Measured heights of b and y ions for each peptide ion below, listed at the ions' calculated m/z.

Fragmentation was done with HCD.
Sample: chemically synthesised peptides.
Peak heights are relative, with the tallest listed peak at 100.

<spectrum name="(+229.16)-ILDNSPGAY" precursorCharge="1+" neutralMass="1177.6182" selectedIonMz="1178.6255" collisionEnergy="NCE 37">
<moz>182.0812 253.1183 310.1397 343.2543 407.1925 456.3383 494.2245 571.3653 685.4082 772.4402 869.4930 926.5145 997.5516</moz>
<height>6 2 2 59 12 28 1 100 51 22 2 8 3</height>
<ion>"y1" "y2" "y3" "b1" "y4" "b2" "y5" "b3" "b4" "b5" "b6" "b7" "b8"</ion>
</spectrum>

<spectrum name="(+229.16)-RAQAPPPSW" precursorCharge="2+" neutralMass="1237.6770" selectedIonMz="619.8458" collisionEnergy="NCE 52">
<moz>205.0972 292.1292 328.7057 377.2321 386.2713 389.1819 425.7585 457.3084 486.2347 585.3670 656.4041</moz>
<height>21 33 29 100 45 26 16 99 37 96 47</height>
<ion>"y1" "y2" "b4(2+)" "b5(2+)" "b1" "y3" "b6(2+)" "b2" "y4" "b3" "b4"</ion>
</spectrum>

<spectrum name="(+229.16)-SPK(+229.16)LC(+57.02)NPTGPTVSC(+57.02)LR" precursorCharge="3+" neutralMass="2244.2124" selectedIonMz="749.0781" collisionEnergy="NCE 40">
<moz>175.1190 288.2030 317.2022 386.2601 442.8021 448.2337 522.8174 535.2657 579.8389 628.3653 634.3341 678.8891 707.3998 735.3818 771.5129 806.4501 832.4346 884.5970 889.4560 965.0160 990.5037 1036.0576 1087.5564 1158.6705 1201.5994 1361.6300 1474.7141</moz>
<height>83 18 59 54 21 8 42 30 96 13 19 19 29 12 9 12 46 6 82 32 41 10 100 17 23 21 14</height>
<ion>"y1" "y2" "b1" "b3(2+)" "b4(2+)" "y3" "b5(2+)" "y4" "b6(2+)" "b7(2+)" "y5" "b8(2+)" "b9(2+)" "y6" "b3" "b11(2+)" "y7" "b4" "y8" "y15(2+)" "y9" "b15(2+)" "y10" "b6" "y11" "y12" "y13"</ion>
</spectrum>

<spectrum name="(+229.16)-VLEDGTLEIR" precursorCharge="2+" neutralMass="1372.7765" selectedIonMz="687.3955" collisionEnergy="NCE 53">
<moz>175.1190 288.2030 329.2386 417.2456 442.3227 530.3297 571.3653 686.3922 688.3988 743.4137 803.4258 844.4614</moz>
<height>100 66 65 3 28 2 17 27 14 18 2 6</height>
<ion>"y1" "y2" "b1" "y3" "b2" "y4" "b3" "b4" "y6" "b5" "y7" "b6"</ion>
</spectrum>

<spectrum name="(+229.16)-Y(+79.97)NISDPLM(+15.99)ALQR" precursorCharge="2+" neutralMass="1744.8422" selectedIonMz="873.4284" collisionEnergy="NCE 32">
<moz>175.1190 303.1775 416.2616 473.1999 487.2987 587.2428 634.3341 700.3268 787.3589 844.4709 902.3858 959.4979 1046.5299 1112.5227 1273.6569</moz>
<height>12 4 3 10 6 9 2 9 5 45 100 1 3 3 1</height>
<ion>"y1" "y2" "y3" "b1" "y4" "b2" "y5" "b3" "b4" "y7" "b5" "y8" "y9" "b7" "y11"</ion>
</spectrum>

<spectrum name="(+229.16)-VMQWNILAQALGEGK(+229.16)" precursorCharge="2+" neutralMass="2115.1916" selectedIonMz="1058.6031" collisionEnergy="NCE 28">
<moz>329.2386 376.2757 433.2972 460.2791 562.3398 588.3377 619.3613 732.4453 774.4170 803.4824 888.4599 931.5410 1001.5440 1002.5781 1114.6281 1115.6622 1185.6652 1228.7462 1313.7238 1342.7892 1384.7609 1528.8685 1656.9271 1787.9675</moz>
<height>67 14 80 35 17 58 79 44 41 53 37 42 91 100 61 92 37 19 34 36 26 22 11 15</height>
<ion>"b1" "y1" "y2" "b2" "y3" "b3" "y4" "y5" "b4" "y6" "b5" "y7" "b6" "y8" "b7" "y9" "b8" "y10" "b9" "y11" "b10" "y12" "y13" "y14"</ion>
</spectrum>

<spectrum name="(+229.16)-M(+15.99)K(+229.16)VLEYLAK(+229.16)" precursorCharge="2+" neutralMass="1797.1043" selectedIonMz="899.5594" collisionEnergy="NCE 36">
<moz>376.2757 377.2056 447.3128 538.3329 560.3969 619.8646 676.4066 711.4603 723.4603 734.4635 833.5319 852.5028 946.6160 965.5869 1064.6553 1075.6586 1238.7219 1351.8059 1421.9132</moz>
<height>100 11 75 4 37 5 3 32 61 12 16 34 7 46 27 11 7 10 17</height>
<ion>"y1" "b1" "y2" "b5(2+)" "y3" "b6(2+)" "b7(2+)" "y8(2+)" "y4" "b2" "b3" "y5" "b4" "y6" "y7" "b5" "b6" "b7" "y8"</ion>
</spectrum>